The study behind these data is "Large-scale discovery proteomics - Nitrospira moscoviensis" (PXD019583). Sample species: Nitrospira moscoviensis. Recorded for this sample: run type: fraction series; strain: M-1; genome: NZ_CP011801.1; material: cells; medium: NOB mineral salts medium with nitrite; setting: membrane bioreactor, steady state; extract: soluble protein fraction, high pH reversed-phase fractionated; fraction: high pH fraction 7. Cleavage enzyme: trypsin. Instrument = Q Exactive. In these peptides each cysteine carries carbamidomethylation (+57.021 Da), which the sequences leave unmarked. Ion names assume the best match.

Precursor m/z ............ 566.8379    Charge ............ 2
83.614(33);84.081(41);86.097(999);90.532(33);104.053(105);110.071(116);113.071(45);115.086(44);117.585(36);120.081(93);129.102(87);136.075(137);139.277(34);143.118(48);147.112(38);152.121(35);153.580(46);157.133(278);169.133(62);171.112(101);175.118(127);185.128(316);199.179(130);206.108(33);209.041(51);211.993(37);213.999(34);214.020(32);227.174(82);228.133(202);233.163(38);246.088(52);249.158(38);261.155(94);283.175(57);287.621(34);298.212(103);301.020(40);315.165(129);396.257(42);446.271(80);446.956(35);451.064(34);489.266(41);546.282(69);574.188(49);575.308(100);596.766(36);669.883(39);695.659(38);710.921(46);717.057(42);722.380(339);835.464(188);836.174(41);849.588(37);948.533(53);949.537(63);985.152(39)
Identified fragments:
175.118 → y1 +R
446.271 → y4 +TVA
575.308 → y5 +E
722.380 → y6 +F
835.464 → y7 +L
185.128 → b2 +AL
298.212 → b3 +L
157.133 → a2
143.118 → internal-VA-CO
171.112 → internal-VA
199.179 → internal-LL-CO
227.174 → internal-LL
86.097 → immonium L/I
120.081 → immonium F
Peptide call: ALLLFETVAR 99%
PTMs: none
Calculated monoisotopic mass: 1131.6652 Da
Mass error: -3.5 ppm
Bond coverage: 6 of 9
Protein match: Uncharacterized protein (NITMOv2_3392, A0A0K2GG03)
Protein positions: 81-90
Taxon: Nitrospira moscoviensis
Measured neutral mass: 1131.661 Da
Residues the ladder does not order: A1-L2, T7-A9